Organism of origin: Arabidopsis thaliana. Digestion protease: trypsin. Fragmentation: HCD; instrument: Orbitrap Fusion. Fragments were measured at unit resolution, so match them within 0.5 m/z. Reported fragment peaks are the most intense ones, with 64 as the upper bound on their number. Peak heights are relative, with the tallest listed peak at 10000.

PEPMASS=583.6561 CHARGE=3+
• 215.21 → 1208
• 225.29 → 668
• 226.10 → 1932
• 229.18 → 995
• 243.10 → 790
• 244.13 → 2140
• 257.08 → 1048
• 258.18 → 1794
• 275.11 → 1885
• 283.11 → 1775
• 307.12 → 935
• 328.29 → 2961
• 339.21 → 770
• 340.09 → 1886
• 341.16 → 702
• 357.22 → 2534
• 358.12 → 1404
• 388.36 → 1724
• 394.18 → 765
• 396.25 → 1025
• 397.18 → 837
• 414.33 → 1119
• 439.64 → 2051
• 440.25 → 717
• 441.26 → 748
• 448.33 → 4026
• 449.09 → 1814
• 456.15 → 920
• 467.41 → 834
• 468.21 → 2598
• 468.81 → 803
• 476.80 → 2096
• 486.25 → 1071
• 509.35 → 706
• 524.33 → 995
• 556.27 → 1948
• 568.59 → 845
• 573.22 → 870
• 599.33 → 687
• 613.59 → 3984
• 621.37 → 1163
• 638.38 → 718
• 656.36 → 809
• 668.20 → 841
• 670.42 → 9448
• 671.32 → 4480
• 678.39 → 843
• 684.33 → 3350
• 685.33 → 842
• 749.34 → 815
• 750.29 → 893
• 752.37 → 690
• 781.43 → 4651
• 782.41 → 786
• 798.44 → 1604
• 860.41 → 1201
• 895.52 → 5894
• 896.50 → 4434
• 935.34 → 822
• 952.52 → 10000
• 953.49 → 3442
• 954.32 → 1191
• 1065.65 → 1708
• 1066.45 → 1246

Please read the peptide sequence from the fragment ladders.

Precursor m/z 583.6561, charge 3+, neutral mass 1747.946 Da.

From the C-terminus, the y series, with water plus one proton (19.018) as its origin:
y2 275.11: +256.09 = tentatively K/Q + K/Q
y3 388.36: +113.25 = L/I
y 670.42: +282.06 = a gap (residues unknown)
y 798.44: +128.02 = K/Q
y 895.52: +97.08 = P
y 952.52: +57.00 = G
y 1065.65: +113.13 = L/I
Taking the last y ion from MH+ leaves 683.30 = a gap (residues unknown)

From the N-terminus, the b series, with one proton (1.007) as its origin:
b 328.29: +327.28 = a gap (residues unknown)
b 441.26: +112.97 = L/I
b 556.27: +115.01 = D
b 684.33: +128.06 = K/Q

Together the steps give <gap 327.28>LD(K/Q)LGP(K/Q)<gap 282.06>L<gap 256.09>, with each open stretch written as its mass. Read L as L or I.

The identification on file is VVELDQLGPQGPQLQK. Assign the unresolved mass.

- VVE: calculated 327.179, observed 327.28
- GPQ: calculated 282.133, observed 282.06
- QK: calculated 256.154, observed 256.09
Whole peptide: calculated 1747.947 Da, measured 1747.946.

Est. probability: 99%
Fragment ions:
- y2-NH3, 258.18
- y2, 275.11
- b3, 328.29
- y3, 388.36
- b4, 441.26
- y8^2, 448.33
- b9-H2O^2, 467.41
- b5, 556.27
- a6, 656.36
- y6, 670.42
- y6 isotope, 671.32
- b6, 684.33
- b6 isotope, 685.33
- y7-NH3, 781.43
- y7-NH3 isotope, 782.41
- y7, 798.44
- y8, 895.52
- y9, 952.52
- y9 isotope, 953.49
- y10, 1065.65
- y10 isotope, 1066.45